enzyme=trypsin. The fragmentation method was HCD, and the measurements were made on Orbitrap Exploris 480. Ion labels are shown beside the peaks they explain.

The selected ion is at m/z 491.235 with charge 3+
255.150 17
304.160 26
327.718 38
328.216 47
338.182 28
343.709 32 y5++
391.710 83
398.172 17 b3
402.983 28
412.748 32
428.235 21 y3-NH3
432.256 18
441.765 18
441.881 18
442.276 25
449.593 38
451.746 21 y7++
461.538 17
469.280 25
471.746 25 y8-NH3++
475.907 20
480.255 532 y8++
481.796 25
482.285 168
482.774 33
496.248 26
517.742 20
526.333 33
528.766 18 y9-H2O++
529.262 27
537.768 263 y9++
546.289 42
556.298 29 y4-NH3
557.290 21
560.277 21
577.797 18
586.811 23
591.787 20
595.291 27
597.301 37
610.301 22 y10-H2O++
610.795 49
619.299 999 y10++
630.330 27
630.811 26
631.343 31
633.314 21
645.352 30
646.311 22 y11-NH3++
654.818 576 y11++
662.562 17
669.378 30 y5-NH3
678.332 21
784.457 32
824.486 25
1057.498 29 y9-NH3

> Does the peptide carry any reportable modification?
None.

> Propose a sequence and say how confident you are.
YAYDGSELQNRR
Match confidence: 0.99